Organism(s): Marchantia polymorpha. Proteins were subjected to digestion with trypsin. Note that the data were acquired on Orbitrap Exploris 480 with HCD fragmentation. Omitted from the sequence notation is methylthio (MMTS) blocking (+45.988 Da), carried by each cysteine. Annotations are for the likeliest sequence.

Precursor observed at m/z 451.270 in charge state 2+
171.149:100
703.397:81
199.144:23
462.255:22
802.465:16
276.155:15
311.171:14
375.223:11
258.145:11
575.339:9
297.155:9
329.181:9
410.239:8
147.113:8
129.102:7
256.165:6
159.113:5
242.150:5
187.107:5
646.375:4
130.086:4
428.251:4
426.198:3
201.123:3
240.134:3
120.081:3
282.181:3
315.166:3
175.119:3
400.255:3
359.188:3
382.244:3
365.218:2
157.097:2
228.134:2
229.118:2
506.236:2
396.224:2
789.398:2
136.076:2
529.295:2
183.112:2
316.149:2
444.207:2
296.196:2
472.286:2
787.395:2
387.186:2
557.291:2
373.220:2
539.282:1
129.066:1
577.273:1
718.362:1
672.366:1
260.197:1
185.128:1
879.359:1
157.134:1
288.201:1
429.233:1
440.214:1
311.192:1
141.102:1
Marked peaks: a2 (171.149); y7 (703.397); b2 (199.144); y4 (462.255); y8 (802.465); y2 (276.155); y3 (375.223); y2-18 (258.145); y5 (575.339); internal GAIS (329.181); y1 (147.113); y1-18 (129.102); b3 (256.165); internal SV-28 (159.113); internal GAI (242.150); internal SV (187.107); y6 (646.375); y1-17 (130.086); internal IS (201.123); internal VG (157.097); internal VGA (228.134); internal VE (229.118); internal IS-18 (183.112); internal SVE (316.149); internal GA (129.066); internal AI (185.128); internal AI-28 (157.134); internal ISVE (429.233)
Proposed sequence: VVGAISVEK (confidence 0.99)
Modified residues: none; Calculated monoisotopic mass: 900.5280 Da; Intensity explained: 78%; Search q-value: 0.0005; Protein match: Uncharacterized protein (AXG93_4225s1080, A0A176WTF6)